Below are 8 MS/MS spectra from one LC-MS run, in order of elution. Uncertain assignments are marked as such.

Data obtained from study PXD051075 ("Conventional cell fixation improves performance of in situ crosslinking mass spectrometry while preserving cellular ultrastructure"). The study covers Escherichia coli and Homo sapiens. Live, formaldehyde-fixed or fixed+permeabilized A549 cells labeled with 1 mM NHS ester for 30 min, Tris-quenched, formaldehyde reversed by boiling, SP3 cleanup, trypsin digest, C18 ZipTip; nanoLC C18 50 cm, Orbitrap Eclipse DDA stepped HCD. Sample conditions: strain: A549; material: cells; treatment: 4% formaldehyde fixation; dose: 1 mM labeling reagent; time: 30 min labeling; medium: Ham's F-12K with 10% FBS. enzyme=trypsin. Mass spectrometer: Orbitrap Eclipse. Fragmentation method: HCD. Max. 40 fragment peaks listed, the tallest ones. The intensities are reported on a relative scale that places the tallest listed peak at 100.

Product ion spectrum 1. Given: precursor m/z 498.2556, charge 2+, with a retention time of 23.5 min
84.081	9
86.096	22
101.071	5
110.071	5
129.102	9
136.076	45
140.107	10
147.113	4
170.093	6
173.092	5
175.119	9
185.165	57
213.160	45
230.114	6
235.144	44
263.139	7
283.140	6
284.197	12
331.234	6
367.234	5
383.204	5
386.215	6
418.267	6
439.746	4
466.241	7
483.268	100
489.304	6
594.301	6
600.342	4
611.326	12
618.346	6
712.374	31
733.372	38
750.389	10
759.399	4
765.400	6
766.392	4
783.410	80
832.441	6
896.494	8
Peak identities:
y1 +K	147.11
y2 +K[Propionyl]	331.23
y3 +S	418.27
y4 +A	489.30
y5 +E	618.35
y6 +D	733.37
y7 +V	832.44
b2 +YV	263.14
y1-H2O	129.10
y5-H2O	600.34
a2	235.14
immonium K-NH3	84.08
immonium Y	136.08
Matches: {"YVDEASK[Propionyl]K": "90%"}
Mods: propionylation on K7 | Mass error: -0.5 ppm | Bonds covered: 7 of 7 | Order taken from the database: none

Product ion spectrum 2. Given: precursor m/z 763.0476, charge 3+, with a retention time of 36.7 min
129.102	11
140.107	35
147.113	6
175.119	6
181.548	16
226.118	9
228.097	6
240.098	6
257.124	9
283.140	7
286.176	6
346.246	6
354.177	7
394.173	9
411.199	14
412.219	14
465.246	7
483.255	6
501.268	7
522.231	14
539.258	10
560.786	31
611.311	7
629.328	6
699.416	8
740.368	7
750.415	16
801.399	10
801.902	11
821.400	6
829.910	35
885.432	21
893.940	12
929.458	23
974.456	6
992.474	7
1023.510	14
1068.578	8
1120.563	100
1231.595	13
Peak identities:
y1 +K	147.11
y3 +AK	346.25
y7	750.42
y10 +GSE	1023.51
y11 +P	1120.56
y11(2+)	560.79
y15(2+)	801.40
y16(2+) +G	829.91
y17(2+) +Q	893.94
y18(2+) +A	929.46
b5	501.27
b6 +Q	629.33
y1-H2O	129.10
y12-NH3	1231.60
y16-NH3(2+)	821.40
y17-NH3(2+)	885.43
b3-H2O	228.10
b4-H2O	412.22
b5-H2O	483.26
b6-H2O	611.31
internal PQ	226.12
internal QQ	257.12
internal QGP	283.14
internal TK[Propionyl]	286.18
internal PQQ	354.18
internal QGPQ	411.20
y15(2+) iso1	801.90
Matches: {"GSTK[Propionyl]AQGPQQQPGSEGPSYAKK": "40%"}

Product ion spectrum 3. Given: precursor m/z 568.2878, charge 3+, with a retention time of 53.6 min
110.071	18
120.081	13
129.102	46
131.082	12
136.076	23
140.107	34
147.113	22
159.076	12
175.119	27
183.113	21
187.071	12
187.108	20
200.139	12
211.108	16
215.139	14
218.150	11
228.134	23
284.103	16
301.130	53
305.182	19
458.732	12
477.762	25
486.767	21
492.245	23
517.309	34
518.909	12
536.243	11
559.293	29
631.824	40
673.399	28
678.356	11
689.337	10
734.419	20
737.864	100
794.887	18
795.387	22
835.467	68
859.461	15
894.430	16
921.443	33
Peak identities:
y1 +K	147.11
y2 +A	218.15
y3 +S	305.18
y10(2+)	631.82
y11(2+) +D	689.34
y12(2+) +P	737.86
y12(3+)	492.25
y13(2+) +N	794.89
b2 +IN	228.13
y1-H2O	129.10
b2-NH3	211.11
a2	200.14
y13(2+) iso1	795.39
Matches: {"INPDEREEMK[Propionyl]VSAK picked at isotope +1": "90%"}
Mods: propionylation on K10 | Bonds covered: 7 of 13 | Order taken from the database: E5-V11

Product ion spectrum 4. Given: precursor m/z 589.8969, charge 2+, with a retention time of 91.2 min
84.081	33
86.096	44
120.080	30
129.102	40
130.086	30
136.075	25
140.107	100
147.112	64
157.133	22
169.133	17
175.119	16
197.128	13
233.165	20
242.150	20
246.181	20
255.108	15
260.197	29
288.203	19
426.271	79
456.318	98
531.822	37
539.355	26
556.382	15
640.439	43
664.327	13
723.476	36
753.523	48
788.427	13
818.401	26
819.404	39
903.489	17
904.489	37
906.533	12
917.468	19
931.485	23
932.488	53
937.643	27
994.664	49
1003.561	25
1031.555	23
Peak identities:
y1 +K	147.11
y2 +V	246.18
y5 +LPK[Propionyl]	640.44
y7 +IK[Propionyl]	937.64
b2 +QL	242.15
b4 +IK[Propionyl]	539.36
y1-H2O	129.10
y1-NH3	130.09
immonium K-NH3	84.08
immonium L/I	86.10
Matches: {"QLIK[Propionyl]LPK[Propionyl]VK": "55%", "QLK[Propionyl]ILPK[Propionyl]VK": "30%"}
The order of two neighbouring residues is in doubt.

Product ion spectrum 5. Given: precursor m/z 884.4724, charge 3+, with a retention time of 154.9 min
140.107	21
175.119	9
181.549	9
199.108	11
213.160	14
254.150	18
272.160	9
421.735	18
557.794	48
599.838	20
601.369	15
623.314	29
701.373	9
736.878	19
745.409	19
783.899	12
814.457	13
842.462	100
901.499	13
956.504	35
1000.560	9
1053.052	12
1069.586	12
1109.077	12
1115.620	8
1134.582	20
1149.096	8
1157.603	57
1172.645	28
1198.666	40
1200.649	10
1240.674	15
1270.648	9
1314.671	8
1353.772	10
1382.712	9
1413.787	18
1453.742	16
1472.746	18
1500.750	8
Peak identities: none
Matches: no reliable match

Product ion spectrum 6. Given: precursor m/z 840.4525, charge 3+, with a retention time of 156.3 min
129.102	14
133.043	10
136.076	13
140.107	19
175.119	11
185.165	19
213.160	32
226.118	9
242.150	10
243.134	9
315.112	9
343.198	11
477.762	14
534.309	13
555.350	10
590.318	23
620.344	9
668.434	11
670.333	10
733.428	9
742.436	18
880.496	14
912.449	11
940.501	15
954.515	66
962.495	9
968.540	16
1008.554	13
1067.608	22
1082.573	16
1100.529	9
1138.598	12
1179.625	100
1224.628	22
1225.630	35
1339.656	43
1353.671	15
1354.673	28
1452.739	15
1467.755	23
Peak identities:
y1 +R	175.12
y6	742.44
y8 +PD	954.52
y8(2+)	477.76
y10 +GA	1082.57
y11 +P	1179.63
y11(2+)	590.32
y12 +C[Carbamidomethyl]	1339.66
y12(2+)	670.33
y13 +I	1452.74
b2 +[Propionyl]-KG	242.15
b3 +T	343.20
b5 +VL	555.35
b6 +L	668.43
b9 +ADN	968.54
b10 +V	1067.61
b10(2+)	534.31
internal VL-CO	185.17
internal VL	213.16
internal PGA	226.12
internal C[Carbamidomethyl]PG	315.11
immonium C(cam)	133.04
Matches: {"[Propionyl]-KGTVLLADNVIC[Carbamidomethyl]PGAPDFLAHVR": "40%", "K[Propionyl]GTVLLADNVIC[Carbamidomethyl]PGAPDFLAHVR": "25%"}
These differ only in where the modification sits.

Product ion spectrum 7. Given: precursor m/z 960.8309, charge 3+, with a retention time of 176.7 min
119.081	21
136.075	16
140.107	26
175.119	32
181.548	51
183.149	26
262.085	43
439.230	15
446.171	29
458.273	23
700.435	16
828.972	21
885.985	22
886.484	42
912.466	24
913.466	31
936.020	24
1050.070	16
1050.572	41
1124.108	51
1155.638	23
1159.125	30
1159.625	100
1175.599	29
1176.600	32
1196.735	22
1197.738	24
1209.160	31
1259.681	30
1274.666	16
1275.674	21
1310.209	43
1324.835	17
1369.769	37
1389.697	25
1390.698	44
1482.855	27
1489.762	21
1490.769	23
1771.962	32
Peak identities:
y1 +R	175.12
y6	700.44
y16	1771.96
y16(2+)	886.48
y17(2+) +V	936.02
y19(2+) +TQ	1050.57
y20(2+) +F	1124.11
y21(2+) +A	1159.63
y22(2+) +V	1209.16
y23(2+) +T	1259.68
y24(2+) +T	1310.21
b2 +TC[Carbamidomethyl]	262.09
b4-H2O	446.17
Matches: {"TC[Carbamidomethyl]TTVAFTQVNSEDKGALAK[Carboxymethyl]LVEAIR": "20%", "TC[Carbamidomethyl]TTVAFTQVNSEDK[Carboxymethyl]GALAKLVEAIR": "15%"}
These differ only in where the modification sits.

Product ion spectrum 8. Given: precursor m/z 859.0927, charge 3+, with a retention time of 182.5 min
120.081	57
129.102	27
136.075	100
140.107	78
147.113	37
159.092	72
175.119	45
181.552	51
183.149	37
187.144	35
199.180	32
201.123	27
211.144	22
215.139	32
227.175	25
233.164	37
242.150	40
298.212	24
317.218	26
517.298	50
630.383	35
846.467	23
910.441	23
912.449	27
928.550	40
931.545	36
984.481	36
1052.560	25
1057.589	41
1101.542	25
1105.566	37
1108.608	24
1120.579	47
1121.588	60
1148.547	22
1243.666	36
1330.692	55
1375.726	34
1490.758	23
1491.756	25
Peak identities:
y1 +K	147.11
y3 +GL	317.22
y5 +AE	517.30
y6 +L	630.38
y8 +NK[Propionyl]	928.55
y9 +E	1057.59
y10 +W	1243.67
y11 +S	1330.69
y1-H2O	129.10
immonium W	159.09
Matches: {"WNTDNTLGTEISWENK[Propionyl]LAEGLK": "40%"}